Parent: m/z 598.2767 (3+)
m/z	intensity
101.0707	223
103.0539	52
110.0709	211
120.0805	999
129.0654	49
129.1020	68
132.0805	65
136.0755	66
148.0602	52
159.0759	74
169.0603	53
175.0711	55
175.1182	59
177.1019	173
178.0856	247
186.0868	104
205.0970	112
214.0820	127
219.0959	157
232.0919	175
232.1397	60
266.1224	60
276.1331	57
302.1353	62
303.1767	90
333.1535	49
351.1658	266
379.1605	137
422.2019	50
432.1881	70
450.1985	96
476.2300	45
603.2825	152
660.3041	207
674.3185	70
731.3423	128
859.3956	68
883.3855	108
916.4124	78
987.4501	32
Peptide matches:
1. FGQGAHHAAGQAGNE(cam)AGR [60%]
2. FGQGAHH(cam)AAGQAGNEAGR [5%]
3. FGQGAH(cam)HAAGQAGNEAGR [5%]
Positional isomers that this scan does not fully resolve.
Peak labels (best match):
m/z 175.1182: y1
m/z 232.1397: y2
m/z 303.1767: y3
m/z 603.2825: y5
m/z 660.3041: y6
m/z 731.3423: y7
m/z 859.3956: y8
m/z 916.4124: y9
m/z 987.4501: y10
m/z 205.0970: b2
m/z 333.1535: b3
m/z 450.1985: y9-NH3++
m/z 177.1019: a2
m/z 129.0654: internal GA
m/z 186.0868: internal GQ
m/z 266.1224: internal GAH
m/z 101.0707: Q immonium
m/z 110.0709: H immonium
m/z 120.0805: F immonium

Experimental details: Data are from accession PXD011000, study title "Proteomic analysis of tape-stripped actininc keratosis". The analysed material came from Homo sapiens. Proteins were digested with trypsin. The fragmentation method was HCD, and the measurements were made on Q Exactive.